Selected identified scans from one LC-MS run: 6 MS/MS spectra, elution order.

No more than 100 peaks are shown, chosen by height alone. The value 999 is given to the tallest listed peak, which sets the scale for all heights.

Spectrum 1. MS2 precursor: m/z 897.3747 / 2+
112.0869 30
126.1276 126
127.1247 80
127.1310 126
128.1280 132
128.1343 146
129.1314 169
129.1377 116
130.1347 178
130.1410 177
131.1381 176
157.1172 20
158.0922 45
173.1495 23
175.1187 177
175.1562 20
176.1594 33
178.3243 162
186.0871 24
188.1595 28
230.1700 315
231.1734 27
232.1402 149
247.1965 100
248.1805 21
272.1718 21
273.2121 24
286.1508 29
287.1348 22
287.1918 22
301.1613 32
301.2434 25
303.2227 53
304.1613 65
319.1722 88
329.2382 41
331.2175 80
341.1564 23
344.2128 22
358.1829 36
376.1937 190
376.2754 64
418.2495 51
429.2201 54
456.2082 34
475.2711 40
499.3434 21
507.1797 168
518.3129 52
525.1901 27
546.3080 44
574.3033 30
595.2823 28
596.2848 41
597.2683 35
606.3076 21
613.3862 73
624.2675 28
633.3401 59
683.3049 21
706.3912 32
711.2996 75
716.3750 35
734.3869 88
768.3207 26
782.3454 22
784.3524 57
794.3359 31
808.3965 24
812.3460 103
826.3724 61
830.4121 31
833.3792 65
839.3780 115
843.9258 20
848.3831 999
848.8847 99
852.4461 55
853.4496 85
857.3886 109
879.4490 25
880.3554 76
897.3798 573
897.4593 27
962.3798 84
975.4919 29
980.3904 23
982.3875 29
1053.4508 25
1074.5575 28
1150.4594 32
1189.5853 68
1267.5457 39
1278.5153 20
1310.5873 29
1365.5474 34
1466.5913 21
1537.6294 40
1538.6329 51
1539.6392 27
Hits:
1) [TMT6plex]-TSGC[Methylthio]STPSGVDC[Methylthio]GSGR selected as M+2	secure, 99%
Interpreted peaks: 112.0869 [immonium R-NH3] | 126.1276 [reporter] | 127.1247 [reporter] | 127.1310 [reporter] | 128.1280 [reporter] | 128.1343 [reporter] | 129.1314 [reporter] | 129.1377 [reporter] | 130.1347 [reporter] | 130.1410 [reporter] | 131.1381 [reporter] | 158.0922 [y1-NH3] | 175.1187 [y1] | 230.1700 [intact tag] | 231.1734 [intact tag 13C] | 232.1402 [y2] | 301.1613 [y3-H2O] | 303.2227 [a1] | 319.1722 [y3] | 331.2175 [b1] | 358.1829 [y4-H2O] | 376.1937 [y4] | 418.2495 [b2] | 456.2082 [internal PSGVD] | 475.2711 [b3] | 507.1797 [y5-H2O] | 525.1901 [y5] | 624.2675 [b4] | 683.3049 [a5] | 711.2996 [b5] | 784.3524 [a6] | 794.3359 [b6-H2O] | 812.3460 [b6] | 962.3798 [y10-H2O] | 980.3904 [y10] | 1053.4508 [b9] | 1150.4594 [y12-H2O] | 1267.5457 [b11]

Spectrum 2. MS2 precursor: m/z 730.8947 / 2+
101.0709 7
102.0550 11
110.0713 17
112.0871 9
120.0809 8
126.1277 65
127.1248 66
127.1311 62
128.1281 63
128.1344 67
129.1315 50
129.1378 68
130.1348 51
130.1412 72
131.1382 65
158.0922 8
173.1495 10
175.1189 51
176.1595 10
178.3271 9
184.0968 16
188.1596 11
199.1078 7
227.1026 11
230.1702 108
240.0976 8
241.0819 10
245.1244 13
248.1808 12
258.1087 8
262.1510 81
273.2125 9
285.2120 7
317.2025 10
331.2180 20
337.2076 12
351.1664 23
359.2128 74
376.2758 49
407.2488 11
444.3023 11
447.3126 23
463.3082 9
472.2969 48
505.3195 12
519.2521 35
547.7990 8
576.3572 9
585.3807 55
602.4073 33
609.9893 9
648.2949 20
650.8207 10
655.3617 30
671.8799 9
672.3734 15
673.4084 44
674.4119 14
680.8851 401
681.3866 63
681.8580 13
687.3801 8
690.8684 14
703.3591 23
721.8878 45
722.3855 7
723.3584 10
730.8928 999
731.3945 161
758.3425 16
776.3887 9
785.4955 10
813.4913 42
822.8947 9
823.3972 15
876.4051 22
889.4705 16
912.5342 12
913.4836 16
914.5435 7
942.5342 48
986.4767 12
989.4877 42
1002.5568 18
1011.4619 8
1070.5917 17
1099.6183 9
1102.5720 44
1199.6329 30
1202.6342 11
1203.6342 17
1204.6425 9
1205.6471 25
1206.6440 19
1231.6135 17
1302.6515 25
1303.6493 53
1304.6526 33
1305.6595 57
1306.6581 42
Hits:
1) [TMT6plex]-EILK[Succinyl]EQESR	probable, 90%
Interpreted peaks: 101.0709 [immonium Q] | 102.0550 [immonium E] | 112.0871 [immonium R-NH3] | 126.1277 [reporter] | 127.1248 [reporter] | 127.1311 [reporter] | 128.1281 [reporter] | 128.1344 [reporter] | 129.1315 [reporter] | 129.1378 [reporter] | 130.1348 [reporter] | 130.1412 [reporter] | 131.1382 [reporter] | 158.0922 [y1-NH3] | 175.1189 [y1] | 230.1702 [intact tag] | 245.1244 [y2-NH3] | 262.1510 [y2] | 331.2180 [a1] | 359.2128 [b1] | 407.2488 [b4^2] | 444.3023 [a2] | 472.2969 [b2] | 519.2521 [y4] | 585.3807 [b3] | 648.2949 [y5] | 721.8878 [parent-H2O^2] | 722.3855 [parent-H2O^2 13C] | 730.8928 [parent^2] | 731.3945 [parent^2 13C] | 785.4955 [a4] | 813.4913 [b4] | 876.4051 [y6] | 914.5435 [a5] | 942.5342 [b5] | 989.4877 [y7] | 1070.5917 [b6] | 1102.5720 [y8] | 1199.6329 [b7]

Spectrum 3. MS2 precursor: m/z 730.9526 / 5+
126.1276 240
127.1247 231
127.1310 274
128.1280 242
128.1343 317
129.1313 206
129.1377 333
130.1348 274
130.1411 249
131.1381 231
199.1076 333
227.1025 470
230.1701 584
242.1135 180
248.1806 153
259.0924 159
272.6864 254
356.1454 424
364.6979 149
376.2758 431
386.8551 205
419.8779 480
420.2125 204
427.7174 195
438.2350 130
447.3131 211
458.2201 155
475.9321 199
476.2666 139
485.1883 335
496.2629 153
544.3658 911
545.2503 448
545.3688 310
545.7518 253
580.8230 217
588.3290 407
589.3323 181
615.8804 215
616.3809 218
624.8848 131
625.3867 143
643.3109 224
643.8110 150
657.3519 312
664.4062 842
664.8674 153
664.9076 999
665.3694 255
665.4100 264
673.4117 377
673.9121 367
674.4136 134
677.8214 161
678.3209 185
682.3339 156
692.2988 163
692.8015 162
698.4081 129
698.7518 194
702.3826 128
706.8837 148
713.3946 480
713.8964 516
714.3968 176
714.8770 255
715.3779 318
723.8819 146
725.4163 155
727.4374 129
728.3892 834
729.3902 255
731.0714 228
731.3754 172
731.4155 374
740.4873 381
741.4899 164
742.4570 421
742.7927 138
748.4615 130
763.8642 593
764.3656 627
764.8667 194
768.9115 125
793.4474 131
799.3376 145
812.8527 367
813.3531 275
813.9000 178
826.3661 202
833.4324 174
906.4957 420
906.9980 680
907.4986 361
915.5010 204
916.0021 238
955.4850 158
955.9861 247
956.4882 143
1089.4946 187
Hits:
1) [TMT6plex]-RSDS[Phospho]APPS[Phospho]PVSATVPEEEPPAPRS[Phospho]PVPAK[TMT6plex]	probable, 85%
2) [TMT6plex]-RS[Phospho]DSAPPS[Phospho]PVSATVPEEEPPAPRS[Phospho]PVPAK[TMT6plex]	outside chance, 5%
Interpreted peaks, taking the likeliest candidate: 126.1276 [reporter] | 127.1247 [reporter] | 127.1310 [reporter] | 128.1280 [reporter] | 128.1343 [reporter] | 129.1313 [reporter] | 129.1377 [reporter] | 130.1348 [reporter] | 130.1411 [reporter] | 131.1381 [reporter] | 230.1701 [intact tag] | 272.6864 [y3^2] | 356.1454 [internal PEE] | 364.6979 [b5-H3PO4^2] | 376.2758 [y1] | 447.3131 [y2] | 475.9321 [y11^3] | 476.2666 [y11^3 13C] | 485.1883 [internal PEEE] | 544.3658 [y3] | 545.2503 [b8-H3PO4^2] | 545.3688 [y3 13C] | 545.7518 [b8-H3PO4^2 13C] | 580.8230 [y8^2] | 588.3290 [b3] | 589.3323 [b3 13C] | 615.8804 [y10-H3PO4^2] | 616.3809 [y10-H3PO4^2 13C] | 643.3109 [b10-H3PO4^2] | 643.8110 [b10-H3PO4^2 13C] | 657.3519 [b4-H3PO4] | 664.4062 [y11-H3PO4^2] | 664.8674 [y10^2] | 664.9076 [y11-H3PO4^2 13C] | 665.4100 [y11-H3PO4^2 13C2] | 692.2988 [b10^2] | 692.8015 [b10^2 13C] | 713.3946 [y11^2] | 713.8964 [y11^2 13C] | 714.3968 [y11^2 13C2] | 728.3892 [b5-H3PO4] | 729.3902 [b5-H3PO4 13C] | 740.4873 [y5] | 741.4899 [y5 13C] | 768.9115 [y12-H2O^2] | 793.4474 [y13-H3PO4^2] | 812.8527 [b13-H2O^2] | 813.3531 [b13-H2O^2 13C] | 826.3661 [b5] | 833.4324 [y13-H2O^2] | 906.4957 [y15-H3PO4^2] | 906.9980 [y15-H3PO4^2 13C] | 907.4986 [y15-H3PO4^2 13C2] | 955.4850 [y15^2] | 955.9861 [y15^2 13C] | 956.4882 [y15^2 13C2] | 1089.4946 [b8-H3PO4]

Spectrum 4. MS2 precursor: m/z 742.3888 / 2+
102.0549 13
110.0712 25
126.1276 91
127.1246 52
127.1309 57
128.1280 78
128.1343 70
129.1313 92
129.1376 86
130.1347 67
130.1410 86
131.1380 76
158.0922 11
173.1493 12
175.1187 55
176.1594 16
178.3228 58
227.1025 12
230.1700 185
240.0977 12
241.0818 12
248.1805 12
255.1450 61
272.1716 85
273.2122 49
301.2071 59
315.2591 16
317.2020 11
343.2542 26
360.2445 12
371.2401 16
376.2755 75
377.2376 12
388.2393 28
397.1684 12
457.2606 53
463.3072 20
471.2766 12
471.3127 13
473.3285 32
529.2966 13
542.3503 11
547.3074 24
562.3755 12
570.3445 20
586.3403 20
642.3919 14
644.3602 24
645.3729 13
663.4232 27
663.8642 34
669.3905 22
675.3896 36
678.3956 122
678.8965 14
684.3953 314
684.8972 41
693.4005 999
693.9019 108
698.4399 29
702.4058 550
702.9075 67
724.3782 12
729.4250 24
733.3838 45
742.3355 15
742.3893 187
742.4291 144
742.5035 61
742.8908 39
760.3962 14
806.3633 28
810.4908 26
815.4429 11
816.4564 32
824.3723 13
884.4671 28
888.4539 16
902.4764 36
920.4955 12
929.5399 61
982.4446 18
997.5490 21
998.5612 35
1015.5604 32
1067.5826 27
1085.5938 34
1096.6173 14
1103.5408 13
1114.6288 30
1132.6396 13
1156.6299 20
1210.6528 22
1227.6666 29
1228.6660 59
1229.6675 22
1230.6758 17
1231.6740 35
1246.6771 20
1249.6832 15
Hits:
1) [TMT6plex]-ASS[Phospho]LSSASLVPR	secure, 98%
Interpreted peaks: 126.1276 [reporter] | 127.1246 [reporter] | 127.1309 [reporter] | 128.1280 [reporter] | 128.1343 [reporter] | 129.1313 [reporter] | 129.1376 [reporter] | 130.1347 [reporter] | 130.1410 [reporter] | 131.1380 [reporter] | 158.0922 [y1-NH3] | 175.1187 [y1] | 230.1700 [intact tag] | 255.1450 [y2-NH3] | 272.1716 [y2] | 273.2122 [a1] | 301.2071 [b1] | 360.2445 [a2] | 371.2401 [y3] | 388.2393 [b2] | 457.2606 [b3-H3PO4] | 570.3445 [b4-H3PO4] | 642.3919 [y6] | 693.4005 [parent-H3PO4^2] | 693.9019 [parent-H3PO4^2 13C] | 729.4250 [y7] | 733.3838 [parent-H2O^2] | 742.3893 [parent^2] | 742.8908 [parent^2 13C] | 815.4429 [b7-H3PO4] | 816.4564 [y8] | 824.3723 [b6-H2O] | 902.4764 [b8-H3PO4] | 929.5399 [y9] | 982.4446 [b8-H2O] | 998.5612 [y10-H3PO4] | 1015.5604 [b9-H3PO4] | 1085.5938 [y11-H3PO4] | 1114.6288 [b10-H3PO4]

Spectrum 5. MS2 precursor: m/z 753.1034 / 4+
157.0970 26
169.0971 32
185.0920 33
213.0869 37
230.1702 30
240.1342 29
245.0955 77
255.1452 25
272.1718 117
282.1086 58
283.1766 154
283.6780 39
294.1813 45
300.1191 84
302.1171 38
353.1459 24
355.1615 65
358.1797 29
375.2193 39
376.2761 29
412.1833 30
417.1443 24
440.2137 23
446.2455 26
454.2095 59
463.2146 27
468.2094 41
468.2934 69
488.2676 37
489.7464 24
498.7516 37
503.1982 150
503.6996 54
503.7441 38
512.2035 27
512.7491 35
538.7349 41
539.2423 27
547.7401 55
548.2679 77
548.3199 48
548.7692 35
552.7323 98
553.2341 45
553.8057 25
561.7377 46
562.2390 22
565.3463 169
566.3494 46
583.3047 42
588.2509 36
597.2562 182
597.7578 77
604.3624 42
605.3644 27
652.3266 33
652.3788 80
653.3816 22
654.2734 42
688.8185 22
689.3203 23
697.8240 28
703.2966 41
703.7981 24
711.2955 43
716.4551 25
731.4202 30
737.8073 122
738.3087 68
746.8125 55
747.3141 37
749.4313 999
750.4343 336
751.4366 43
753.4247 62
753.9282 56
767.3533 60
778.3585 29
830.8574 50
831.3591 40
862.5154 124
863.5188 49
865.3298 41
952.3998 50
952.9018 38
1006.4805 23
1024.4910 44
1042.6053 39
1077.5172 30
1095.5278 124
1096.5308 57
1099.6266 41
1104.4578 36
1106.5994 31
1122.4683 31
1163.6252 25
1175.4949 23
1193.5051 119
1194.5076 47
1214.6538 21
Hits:
1) [TMT6plex]-SEHSN[Deamidated]GT[Phospho]VAPDSPAADGPM[Oxidation]LPSPPVPR	probable, 90%
Interpreted peaks: 157.0970 [internal SP-CO] | 169.0971 [internal AP] | 185.0920 [internal SP] | 213.0869 [internal PD] | 230.1702 [intact tag] | 240.1342 [internal PAA] | 245.0955 [internal PM[Oxidation]] | 255.1452 [y2-NH3] | 272.1718 [y2] | 282.1086 [internal PDS-H2O] | 283.1766 [y5^2] | 283.6780 [y5^2 13C] | 294.1813 [internal PPV] | 300.1191 [internal PDS] | 302.1171 [internal GPM[Oxidation]] | 355.1615 [internal PAAD] | 358.1797 [internal PM[Oxidation]L] | 375.2193 [y7^2] | 412.1833 [internal PAADG] | 417.1443 [internal DGPM[Oxidation]] | 446.2455 [b2] | 463.2146 [b7-H3PO4^2] | 468.2094 [internal PDSPA] | 468.2934 [y4] | 503.1982 [b7-H2O^2] | 503.6996 [b7-H2O^2 13C] | 512.2035 [b7^2] | 512.7491 [b8-H3PO4^2] | 548.2679 [b9-H3PO4^2] | 548.3199 [y5-NH3] | 548.7692 [b9-H3PO4^2 13C] | 552.7323 [b8-H2O^2] | 553.2341 [b8-H2O^2 13C] | 553.8057 [y10^2] | 561.7377 [b8^2] | 562.2390 [b8^2 13C] | 565.3463 [y5] | 566.3494 [y5 13C] | 583.3047 [b3] | 588.2509 [b9-H2O^2] | 597.2562 [b9^2] | 597.7578 [b9^2 13C] | 652.3266 [b4-H2O] | 652.3788 [y6] | 653.3816 [y6 13C] | 697.8240 [b12-H3PO4^2] | 703.2966 [b11^2] | 703.7981 [b11^2 13C] | 731.4202 [y7-H2O] | 737.8073 [b12-H2O^2] | 738.3087 [b12-H2O^2 13C] | 746.8125 [b12^2] | 747.3141 [b12^2 13C] | 749.4313 [y7] | 750.4343 [y7 13C] | 751.4366 [y7 13C2] | 767.3533 [b5-H2O] | 830.8574 [b14^2] | 831.3591 [b14^2 13C] | 862.5154 [y8] | 863.5188 [y8 13C] | 952.3998 [b17^2] | 952.9018 [b17^2 13C] | 1024.4910 [b8-H3PO4] | 1042.6053 [y10-CH4SO] | 1095.5278 [b9-H3PO4] | 1096.5308 [b9-H3PO4 13C] | 1099.6266 [y11-CH4SO] | 1104.4578 [b8-H2O] | 1106.5994 [y10] | 1122.4683 [b8] | 1163.6252 [y11] | 1175.4949 [b9-H2O] | 1193.5051 [b9] | 1194.5076 [b9 13C] | 1214.6538 [y12-CH4SO]

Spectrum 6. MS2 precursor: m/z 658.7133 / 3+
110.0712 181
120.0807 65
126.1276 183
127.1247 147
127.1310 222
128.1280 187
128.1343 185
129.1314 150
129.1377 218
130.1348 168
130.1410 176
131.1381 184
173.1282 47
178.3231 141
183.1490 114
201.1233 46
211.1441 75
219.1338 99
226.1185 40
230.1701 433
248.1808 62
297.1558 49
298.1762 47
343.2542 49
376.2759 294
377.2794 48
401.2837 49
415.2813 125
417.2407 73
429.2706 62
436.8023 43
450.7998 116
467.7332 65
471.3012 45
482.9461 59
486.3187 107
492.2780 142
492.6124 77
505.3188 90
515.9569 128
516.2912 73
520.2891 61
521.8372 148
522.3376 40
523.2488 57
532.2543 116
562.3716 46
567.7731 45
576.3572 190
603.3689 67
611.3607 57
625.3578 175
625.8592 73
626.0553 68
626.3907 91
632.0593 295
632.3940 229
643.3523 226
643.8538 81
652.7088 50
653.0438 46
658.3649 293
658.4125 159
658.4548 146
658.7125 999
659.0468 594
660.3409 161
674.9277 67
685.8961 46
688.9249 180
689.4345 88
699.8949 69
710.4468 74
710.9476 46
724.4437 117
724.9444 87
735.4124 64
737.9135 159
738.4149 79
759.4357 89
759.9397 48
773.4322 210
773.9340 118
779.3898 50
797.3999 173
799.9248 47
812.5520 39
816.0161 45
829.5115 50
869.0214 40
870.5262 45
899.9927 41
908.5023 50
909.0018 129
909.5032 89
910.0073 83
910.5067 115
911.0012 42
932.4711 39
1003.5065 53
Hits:
1) [TMT6plex]-IK[TMT6plex]EAAAY[Phospho]IAQ[Deamidated]K[TMT6plex]	probable, 90%
Interpreted peaks: 126.1276 [reporter] | 127.1247 [reporter] | 127.1310 [reporter] | 128.1280 [reporter] | 128.1343 [reporter] | 129.1314 [reporter] | 129.1377 [reporter] | 130.1348 [reporter] | 130.1410 [reporter] | 131.1381 [reporter] | 230.1701 [intact tag] | 343.2542 [b1] | 376.2759 [y1] | 377.2794 [y1 13C] | 415.2813 [b3^2] | 450.7998 [b4^2] | 486.3187 [b5^2] | 505.3188 [y2] | 521.8372 [b6^2] | 522.3376 [b6^2 13C] | 576.3572 [y3] | 626.0553 [parent-H3PO4^3] | 626.3907 [parent-H3PO4^3 13C] | 643.3523 [b7^2] | 643.8538 [b7^2 13C] | 652.7088 [parent-H2O^3] | 653.0438 [parent-H2O^3 13C] | 658.7125 [parent^3] | 659.0468 [parent^3 13C] | 699.8949 [b8^2] | 735.4124 [b9^2] | 932.4711 [y5] | 1003.5065 [y6]

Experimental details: Sample origin: Mus musculus. The sample: strain: C57BL/6J; material: quadriceps muscle; extract: TiO2 phosphopeptide enrichment (acetyl-lysine flow-through); sex: male; mixed groups: young, aged, aged + Corylin, pooled reference. Protease: trypsin. Instrument = Orbitrap Fusion Lumos.